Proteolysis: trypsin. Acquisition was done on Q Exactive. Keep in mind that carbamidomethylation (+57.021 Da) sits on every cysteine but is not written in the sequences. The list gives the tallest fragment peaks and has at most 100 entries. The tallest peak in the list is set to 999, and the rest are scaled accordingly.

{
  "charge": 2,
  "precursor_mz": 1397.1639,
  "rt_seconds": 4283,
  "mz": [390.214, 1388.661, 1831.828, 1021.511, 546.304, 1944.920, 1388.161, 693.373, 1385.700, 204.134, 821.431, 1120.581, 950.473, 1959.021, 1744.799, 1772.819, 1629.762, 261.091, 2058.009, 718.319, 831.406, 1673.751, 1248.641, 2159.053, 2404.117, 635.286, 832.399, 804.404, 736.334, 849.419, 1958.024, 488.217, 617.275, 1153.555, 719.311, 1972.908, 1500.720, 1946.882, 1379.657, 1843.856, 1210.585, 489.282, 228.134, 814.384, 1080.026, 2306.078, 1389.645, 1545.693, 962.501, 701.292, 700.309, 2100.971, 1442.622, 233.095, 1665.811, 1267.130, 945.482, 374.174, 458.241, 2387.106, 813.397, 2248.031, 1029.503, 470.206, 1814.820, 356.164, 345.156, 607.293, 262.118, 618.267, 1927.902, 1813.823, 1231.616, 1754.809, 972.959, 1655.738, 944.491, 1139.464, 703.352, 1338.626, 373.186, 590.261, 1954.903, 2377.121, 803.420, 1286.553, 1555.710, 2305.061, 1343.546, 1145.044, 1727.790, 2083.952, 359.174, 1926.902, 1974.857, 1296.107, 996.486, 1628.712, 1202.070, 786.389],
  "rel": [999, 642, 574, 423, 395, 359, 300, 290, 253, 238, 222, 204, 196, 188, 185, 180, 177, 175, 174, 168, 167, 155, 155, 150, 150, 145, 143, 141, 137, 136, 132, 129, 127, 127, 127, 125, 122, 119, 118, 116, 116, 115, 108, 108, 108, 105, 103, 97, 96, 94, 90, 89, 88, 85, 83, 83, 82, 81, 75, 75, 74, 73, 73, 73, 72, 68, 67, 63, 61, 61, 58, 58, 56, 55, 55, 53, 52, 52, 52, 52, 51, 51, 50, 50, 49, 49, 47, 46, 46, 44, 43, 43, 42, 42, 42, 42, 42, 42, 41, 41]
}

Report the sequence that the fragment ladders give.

The neutral mass is 2792.313 Da for the 2+ precursor at m/z 1397.1639.

y ions: C-terminus first, starting mass water plus a proton (19.018):
y2 204.134: +185.116 = tentatively G + K, order unknown
y3 390.214: +186.080 = W
y4 489.282: +99.068 = V
y5 546.304: +57.022 = G
y6 693.373: +147.069 = F
y7 821.431: +128.058 = Q
y8 950.473: +129.042 = E
y9 1021.511: +71.038 = A
y10 1120.581: +99.070 = V
y11 1248.641: +128.060 = Q
y12 1385.700: +137.059 = H
y13 1500.720: +115.020 = D
y14 1629.762: +129.042 = E
y15 1744.799: +115.037 = D
y16 1831.828: +87.029 = S
y17 1944.920: +113.092 = L/I
y18 2058.009: +113.089 = L/I
y19 2159.053: +101.044 = T
End of the y ladder to MH+: 634.27 = a gap, left open

b ions: N-terminus first, starting mass one proton (1.007):
b2 261.091: +260.084 = tentatively E + M, order unknown
b3 374.174: +113.083 = L/I
b4 488.217: +114.043 = N
b5 635.286: +147.069 = F
b6 736.334: +101.048 = T
b7 849.419: +113.085 = L/I
b8 962.501: +113.082 = L/I
b? 1545.693: +583.192 = a gap, left open
b? 1673.751: +128.058 = Q
b? 1772.819: +99.068 = V
b? 1843.856: +71.037 = A
b? 1972.908: +129.052 = E
b? 2100.971: +128.063 = Q
b? 2248.031: +147.060 = F
b? 2305.061: +57.030 = G
b? 2404.117: +99.056 = V
Mass difference, last b ion to MH+ minus H2O: 371.19 = a gap, left open

Together the steps give [gap 260.084]LNFTLLSDEDHQVAEQFGVW[gap 185.116], with each open stretch written as its mass. Leu and Ile weigh the same, so both are written L.

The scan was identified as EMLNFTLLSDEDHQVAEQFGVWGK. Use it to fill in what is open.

EM weighs 260.083, for the gap of 260.084.
GK weighs 185.116, for the gap of 185.116.
The peptide's calculated mass is 2792.312 Da.

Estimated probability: 99%
Assigned peaks: y2+ at 204.134, int LN at 228.134, a2+ at 233.095, b2+ at 261.091, int NF at 262.118, b3-H2O+ at 356.164, int MLN at 359.174, y3-NH3+ at 373.186, b3+ at 374.174, y3+ at 390.214, b4-H2O+ at 470.206, b4+ at 488.217, y4+ at 489.282, y5+ at 546.304, a5+ at 607.293, b5-H2O+ at 617.275, b5-NH3+ at 618.267, b5+ at 635.286, y6+ at 693.373, b6-H2O+ at 718.319, b6-NH3+ at 719.311, b6+ at 736.334, y7-NH3+ at 804.404, y7+ at 821.431, b7-H2O+ at 831.406, b7-NH3+ at 832.399, b7+ at 849.419, b8-H2O+ at 944.491, b8-NH3+ at 945.482, y8+ at 950.473, b8+ at 962.501, y17++ at 972.959, y9+ at 1021.511, y18++ at 1029.503, y19++ at 1080.026, y10+ at 1120.581, y20-NH3++ at 1145.044, y20++ at 1153.555, y21-NH3++ at 1202.070, y21++ at 1210.585, y11-NH3+ at 1231.616, y11+ at 1248.641, y22++ at 1267.130, y12+ at 1385.700, precursor-H2O++ at 1388.161, precursor-NH3++ at 1388.661, y13+ at 1500.720, b13+ at 1545.693, y14+ at 1629.762, b14-H2O+ at 1655.738, b14+ at 1673.751, y15+ at 1744.799, b15-H2O+ at 1754.809, b15+ at 1772.819, y16-H2O+ at 1813.823, y16-H2O+ M+1 at 1814.820, y16+ at 1831.828, b16+ at 1843.856, y17-H2O+ at 1926.902, y17-NH3+ at 1927.902, y17+ at 1944.920, b17-H2O+ at 1954.903, b17+ at 1972.908, y18+ at 2058.009, b18+ at 2100.971, y19+ at 2159.053, b19+ at 2248.031, b20+ at 2305.061, b20+ M+1 at 2306.078, b21-NH3+ at 2387.106, b21+ at 2404.117